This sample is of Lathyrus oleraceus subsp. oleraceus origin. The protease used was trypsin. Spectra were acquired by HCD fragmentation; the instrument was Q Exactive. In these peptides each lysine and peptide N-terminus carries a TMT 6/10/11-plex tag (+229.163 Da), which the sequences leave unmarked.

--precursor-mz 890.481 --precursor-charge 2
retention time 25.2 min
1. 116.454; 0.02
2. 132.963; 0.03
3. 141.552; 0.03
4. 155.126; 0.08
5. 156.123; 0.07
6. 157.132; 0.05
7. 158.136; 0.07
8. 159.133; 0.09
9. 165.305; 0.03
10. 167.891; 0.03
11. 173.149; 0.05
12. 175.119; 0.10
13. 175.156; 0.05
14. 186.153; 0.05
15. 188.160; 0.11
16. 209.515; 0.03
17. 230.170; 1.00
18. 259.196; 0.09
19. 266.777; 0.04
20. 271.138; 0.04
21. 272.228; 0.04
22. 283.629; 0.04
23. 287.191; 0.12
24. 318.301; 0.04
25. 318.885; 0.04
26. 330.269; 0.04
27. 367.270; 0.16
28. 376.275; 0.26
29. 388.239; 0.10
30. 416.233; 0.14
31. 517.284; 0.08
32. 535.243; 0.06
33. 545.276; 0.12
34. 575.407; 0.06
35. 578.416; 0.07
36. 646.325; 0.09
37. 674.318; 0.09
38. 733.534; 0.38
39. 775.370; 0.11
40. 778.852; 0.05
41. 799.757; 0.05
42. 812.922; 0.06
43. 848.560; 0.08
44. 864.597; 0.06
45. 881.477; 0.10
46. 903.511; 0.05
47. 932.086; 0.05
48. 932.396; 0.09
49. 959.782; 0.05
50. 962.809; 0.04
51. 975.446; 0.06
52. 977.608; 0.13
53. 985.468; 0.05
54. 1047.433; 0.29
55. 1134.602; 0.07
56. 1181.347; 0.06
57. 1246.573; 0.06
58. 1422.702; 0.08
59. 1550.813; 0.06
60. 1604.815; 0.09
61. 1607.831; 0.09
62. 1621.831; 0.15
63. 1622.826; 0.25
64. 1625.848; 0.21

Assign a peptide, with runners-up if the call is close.
GEEEEEDKK (99%)

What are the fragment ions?
intact tag 230.170; a1 259.196; b1 287.191; y1 376.275; a2 388.239; b2 416.233; a3 517.284; b3 545.276; a4 646.325; b4 674.318; y2 733.534; y3 848.560; precursor-H2O^2 881.477; b6 932.396; y4 977.608; b7 1047.433

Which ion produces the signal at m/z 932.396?
It is b6 at m/z 932.396: the first 6 residues (GEEEEE), charge 1+.

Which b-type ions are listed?
b1, b2, b3, b4, b6 and b7.

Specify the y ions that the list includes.
y1, y2, y3 and y4.

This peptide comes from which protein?
Legumin A2 (LEGA2, P15838, Pisum sativum), residues 311 to 319; it is shared, with other genes numbering 3.